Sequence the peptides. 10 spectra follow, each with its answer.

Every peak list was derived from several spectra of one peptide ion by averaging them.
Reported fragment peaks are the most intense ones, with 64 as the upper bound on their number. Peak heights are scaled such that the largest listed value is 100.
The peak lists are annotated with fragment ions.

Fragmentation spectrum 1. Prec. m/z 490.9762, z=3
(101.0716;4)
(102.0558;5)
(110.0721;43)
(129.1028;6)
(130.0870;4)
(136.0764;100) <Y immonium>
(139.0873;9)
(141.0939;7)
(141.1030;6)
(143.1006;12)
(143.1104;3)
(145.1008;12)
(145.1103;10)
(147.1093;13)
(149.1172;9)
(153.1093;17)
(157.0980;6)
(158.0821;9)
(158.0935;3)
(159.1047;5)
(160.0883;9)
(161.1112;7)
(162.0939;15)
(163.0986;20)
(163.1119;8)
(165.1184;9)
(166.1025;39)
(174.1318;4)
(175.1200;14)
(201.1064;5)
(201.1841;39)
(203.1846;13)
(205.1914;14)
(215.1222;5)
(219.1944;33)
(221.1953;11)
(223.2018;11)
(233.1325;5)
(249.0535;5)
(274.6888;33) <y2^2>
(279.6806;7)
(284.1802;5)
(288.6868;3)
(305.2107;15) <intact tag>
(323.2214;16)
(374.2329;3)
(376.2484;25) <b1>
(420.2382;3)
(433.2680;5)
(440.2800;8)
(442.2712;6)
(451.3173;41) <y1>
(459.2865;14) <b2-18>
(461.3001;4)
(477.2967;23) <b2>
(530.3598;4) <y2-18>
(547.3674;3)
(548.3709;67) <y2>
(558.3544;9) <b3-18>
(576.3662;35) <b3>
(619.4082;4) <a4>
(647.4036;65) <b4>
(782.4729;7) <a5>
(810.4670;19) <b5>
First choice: (itraq8)-ATVAYIPK(itraq8) (99%)

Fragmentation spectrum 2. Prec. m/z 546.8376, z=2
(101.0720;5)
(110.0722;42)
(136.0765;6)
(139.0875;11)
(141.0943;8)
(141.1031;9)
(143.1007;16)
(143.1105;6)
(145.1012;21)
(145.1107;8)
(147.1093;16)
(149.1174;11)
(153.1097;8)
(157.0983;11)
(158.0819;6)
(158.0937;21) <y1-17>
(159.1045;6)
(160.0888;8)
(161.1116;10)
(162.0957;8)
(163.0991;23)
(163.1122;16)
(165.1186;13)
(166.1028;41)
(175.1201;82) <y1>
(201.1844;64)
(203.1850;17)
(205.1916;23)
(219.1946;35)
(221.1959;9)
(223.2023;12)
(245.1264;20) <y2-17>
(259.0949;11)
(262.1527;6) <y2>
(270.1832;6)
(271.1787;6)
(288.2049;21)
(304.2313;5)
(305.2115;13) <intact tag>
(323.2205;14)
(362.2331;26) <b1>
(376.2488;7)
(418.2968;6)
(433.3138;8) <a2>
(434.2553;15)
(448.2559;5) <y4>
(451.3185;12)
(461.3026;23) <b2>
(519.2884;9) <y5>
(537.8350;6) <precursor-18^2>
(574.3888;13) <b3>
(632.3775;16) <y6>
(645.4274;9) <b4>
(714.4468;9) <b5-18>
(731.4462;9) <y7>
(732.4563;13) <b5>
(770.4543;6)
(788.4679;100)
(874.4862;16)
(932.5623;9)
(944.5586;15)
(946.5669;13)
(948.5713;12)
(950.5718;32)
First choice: (itraq8)-GVLASVSR (99%)

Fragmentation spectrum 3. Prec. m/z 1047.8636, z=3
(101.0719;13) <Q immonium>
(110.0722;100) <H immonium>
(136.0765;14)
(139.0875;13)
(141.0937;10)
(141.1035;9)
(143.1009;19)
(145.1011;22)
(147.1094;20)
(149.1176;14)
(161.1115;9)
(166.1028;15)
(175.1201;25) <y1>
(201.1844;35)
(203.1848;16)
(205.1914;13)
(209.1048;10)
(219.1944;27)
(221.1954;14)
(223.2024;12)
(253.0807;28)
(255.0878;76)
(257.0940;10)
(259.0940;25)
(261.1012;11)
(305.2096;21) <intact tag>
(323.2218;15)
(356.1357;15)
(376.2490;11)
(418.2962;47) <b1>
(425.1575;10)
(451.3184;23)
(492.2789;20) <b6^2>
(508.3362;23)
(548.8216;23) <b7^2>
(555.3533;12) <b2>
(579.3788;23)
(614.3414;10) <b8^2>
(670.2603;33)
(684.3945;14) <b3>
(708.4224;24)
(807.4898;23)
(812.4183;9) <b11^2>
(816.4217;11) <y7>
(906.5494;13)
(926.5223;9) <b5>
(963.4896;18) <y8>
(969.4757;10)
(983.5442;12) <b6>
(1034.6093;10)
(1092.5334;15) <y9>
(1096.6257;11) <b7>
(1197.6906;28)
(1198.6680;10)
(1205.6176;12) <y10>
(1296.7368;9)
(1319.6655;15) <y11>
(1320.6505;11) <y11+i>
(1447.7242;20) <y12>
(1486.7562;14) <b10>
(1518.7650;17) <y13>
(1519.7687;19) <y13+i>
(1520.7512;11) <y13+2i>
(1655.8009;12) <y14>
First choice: (itraq8)-IHELEGLMMQHAQNLEFEEAAQIR (99%)

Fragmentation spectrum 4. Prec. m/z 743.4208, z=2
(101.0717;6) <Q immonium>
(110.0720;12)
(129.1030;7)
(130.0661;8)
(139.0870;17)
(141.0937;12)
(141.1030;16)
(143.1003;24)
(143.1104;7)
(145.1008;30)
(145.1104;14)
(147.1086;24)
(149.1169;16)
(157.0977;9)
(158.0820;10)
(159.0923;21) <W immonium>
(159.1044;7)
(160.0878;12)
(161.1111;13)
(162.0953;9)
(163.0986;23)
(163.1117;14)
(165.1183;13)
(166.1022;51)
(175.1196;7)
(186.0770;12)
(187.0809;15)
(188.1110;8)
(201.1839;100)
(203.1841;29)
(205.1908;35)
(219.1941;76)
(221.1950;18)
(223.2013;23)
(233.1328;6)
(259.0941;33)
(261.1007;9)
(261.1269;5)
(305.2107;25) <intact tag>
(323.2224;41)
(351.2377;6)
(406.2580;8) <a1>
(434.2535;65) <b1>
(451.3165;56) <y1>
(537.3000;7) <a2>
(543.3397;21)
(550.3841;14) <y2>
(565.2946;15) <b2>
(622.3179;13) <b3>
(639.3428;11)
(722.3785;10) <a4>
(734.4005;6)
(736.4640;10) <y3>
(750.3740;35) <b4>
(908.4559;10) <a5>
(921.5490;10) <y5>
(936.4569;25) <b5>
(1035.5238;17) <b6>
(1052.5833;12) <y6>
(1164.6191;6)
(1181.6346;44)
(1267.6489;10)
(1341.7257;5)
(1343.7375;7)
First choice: (itraq8)-EMGQWVK(itraq8) (99%)

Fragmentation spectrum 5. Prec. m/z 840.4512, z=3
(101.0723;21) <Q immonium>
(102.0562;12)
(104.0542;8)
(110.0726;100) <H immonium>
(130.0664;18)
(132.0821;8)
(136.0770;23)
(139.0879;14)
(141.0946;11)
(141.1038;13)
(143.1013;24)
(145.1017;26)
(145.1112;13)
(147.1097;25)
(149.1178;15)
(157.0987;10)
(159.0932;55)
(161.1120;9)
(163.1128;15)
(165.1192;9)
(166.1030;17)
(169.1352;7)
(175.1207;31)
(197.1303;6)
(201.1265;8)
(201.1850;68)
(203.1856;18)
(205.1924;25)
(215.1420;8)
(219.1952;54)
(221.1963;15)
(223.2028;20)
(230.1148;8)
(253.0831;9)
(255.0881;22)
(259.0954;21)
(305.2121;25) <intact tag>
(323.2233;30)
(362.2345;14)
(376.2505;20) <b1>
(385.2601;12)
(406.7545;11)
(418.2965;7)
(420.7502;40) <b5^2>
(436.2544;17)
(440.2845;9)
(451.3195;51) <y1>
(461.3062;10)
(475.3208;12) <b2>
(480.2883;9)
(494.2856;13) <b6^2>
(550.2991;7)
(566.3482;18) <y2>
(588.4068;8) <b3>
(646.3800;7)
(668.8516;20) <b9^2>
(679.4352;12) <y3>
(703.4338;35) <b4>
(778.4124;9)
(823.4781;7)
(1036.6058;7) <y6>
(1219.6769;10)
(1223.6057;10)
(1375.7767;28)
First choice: (itraq8)-AVLDHFFSDFTQQLDK(itraq8) (99%)

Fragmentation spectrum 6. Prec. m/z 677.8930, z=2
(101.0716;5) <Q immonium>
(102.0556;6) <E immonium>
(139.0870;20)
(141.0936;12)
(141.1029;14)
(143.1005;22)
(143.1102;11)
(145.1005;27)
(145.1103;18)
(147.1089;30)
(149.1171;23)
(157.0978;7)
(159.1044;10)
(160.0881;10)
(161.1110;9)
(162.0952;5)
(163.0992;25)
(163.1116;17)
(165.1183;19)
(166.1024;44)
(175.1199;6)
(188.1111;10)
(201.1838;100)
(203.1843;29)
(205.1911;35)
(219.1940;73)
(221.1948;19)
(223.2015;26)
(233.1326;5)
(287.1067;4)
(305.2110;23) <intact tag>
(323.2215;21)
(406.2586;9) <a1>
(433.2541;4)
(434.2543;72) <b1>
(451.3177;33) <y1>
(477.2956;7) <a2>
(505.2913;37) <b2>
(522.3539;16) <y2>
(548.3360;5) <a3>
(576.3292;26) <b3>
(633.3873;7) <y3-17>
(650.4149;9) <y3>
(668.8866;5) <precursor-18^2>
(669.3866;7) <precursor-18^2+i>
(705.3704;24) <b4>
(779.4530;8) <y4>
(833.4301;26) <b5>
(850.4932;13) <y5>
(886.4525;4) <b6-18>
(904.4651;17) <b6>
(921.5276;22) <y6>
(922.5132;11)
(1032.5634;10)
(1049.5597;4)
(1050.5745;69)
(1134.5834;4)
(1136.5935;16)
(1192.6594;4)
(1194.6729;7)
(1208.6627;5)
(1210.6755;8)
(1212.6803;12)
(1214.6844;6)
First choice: (itraq8)-EAAEQAK(itraq8) (99%)

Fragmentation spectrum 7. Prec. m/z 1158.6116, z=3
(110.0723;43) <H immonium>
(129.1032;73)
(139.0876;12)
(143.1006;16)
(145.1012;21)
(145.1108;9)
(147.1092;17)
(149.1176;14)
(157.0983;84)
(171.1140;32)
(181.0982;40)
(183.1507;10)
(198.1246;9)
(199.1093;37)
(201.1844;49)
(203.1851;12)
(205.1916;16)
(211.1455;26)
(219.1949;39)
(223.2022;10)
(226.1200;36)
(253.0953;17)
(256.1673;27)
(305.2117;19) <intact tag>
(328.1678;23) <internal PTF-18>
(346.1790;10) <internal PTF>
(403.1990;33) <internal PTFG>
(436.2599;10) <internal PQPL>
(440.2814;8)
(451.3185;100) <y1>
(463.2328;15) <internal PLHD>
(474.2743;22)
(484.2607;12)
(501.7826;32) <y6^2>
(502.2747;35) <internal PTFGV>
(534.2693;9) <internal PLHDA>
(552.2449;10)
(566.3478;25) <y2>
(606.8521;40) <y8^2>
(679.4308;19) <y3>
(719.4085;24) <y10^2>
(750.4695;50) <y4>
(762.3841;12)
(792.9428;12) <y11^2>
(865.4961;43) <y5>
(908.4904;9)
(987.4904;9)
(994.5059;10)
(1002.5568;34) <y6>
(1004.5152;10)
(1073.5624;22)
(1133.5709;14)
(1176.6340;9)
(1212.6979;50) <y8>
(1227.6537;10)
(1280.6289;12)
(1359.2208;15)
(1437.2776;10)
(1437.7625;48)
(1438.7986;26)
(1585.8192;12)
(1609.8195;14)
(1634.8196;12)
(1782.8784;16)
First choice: (itraq8)-GVVPTFGVTYTGNYEFPQPLHDALDK(itraq8) (90%)

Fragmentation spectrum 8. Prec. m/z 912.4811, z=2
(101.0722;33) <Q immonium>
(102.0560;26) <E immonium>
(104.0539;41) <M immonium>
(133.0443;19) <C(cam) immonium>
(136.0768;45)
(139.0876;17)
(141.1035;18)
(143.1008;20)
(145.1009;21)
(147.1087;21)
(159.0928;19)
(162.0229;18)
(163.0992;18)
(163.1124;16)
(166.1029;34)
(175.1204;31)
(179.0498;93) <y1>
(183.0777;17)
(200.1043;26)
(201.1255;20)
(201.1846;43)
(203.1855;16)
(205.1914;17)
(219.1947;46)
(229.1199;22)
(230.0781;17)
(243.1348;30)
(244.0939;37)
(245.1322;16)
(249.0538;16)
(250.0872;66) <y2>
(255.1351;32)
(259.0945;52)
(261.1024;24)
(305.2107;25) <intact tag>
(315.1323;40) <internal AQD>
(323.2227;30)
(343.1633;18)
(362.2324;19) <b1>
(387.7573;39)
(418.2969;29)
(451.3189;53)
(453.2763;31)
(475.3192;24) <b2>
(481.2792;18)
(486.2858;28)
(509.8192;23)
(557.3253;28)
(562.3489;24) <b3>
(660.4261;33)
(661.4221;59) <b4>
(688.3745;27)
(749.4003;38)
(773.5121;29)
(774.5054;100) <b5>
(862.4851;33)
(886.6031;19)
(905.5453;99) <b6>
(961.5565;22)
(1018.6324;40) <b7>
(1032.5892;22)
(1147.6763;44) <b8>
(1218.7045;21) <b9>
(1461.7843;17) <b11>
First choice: (itraq8)-GLSVLMLEAQDLAC(cam) (99%)

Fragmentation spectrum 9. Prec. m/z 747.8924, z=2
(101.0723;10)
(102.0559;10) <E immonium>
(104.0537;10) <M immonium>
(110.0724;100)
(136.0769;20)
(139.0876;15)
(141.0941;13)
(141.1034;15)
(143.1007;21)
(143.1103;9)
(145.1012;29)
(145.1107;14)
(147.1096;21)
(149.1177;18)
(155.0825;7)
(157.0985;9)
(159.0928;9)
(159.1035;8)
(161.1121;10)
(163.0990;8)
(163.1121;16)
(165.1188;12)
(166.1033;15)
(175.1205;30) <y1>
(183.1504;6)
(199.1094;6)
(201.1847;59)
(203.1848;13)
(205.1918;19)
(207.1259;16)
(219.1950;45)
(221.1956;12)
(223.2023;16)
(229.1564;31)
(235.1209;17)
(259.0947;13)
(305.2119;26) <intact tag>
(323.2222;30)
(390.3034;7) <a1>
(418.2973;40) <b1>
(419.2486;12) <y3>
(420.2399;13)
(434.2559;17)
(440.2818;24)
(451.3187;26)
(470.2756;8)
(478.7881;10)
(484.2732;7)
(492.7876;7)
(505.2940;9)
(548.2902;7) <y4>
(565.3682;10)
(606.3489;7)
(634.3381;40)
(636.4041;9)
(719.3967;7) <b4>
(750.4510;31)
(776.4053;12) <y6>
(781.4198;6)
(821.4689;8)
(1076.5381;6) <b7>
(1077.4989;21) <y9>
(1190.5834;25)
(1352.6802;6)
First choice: (itraq8)-IGEDVEEMLR (90%)

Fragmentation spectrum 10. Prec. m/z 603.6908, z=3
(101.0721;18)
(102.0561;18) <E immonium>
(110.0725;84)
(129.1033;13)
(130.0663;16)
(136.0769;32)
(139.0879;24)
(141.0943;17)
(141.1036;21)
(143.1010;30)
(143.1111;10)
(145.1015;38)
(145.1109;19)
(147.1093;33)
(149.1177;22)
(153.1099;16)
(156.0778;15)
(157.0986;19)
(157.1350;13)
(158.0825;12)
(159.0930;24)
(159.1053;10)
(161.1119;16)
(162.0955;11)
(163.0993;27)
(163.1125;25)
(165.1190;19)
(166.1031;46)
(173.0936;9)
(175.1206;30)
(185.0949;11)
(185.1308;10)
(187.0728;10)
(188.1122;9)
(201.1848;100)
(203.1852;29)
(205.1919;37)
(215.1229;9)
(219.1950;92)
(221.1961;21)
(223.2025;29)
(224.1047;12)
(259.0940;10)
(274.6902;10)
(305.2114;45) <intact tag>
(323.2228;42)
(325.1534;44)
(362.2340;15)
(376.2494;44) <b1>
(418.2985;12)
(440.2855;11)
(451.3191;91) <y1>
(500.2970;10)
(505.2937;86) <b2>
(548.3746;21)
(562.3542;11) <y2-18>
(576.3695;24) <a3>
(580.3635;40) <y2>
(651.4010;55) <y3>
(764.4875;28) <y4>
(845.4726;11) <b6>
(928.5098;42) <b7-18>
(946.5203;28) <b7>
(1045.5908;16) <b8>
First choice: (itraq8)-AEVPSGTVLAEK(itraq8) (99%)

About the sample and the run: organism=Escherichia coli. Fragment ions were generated by HCD.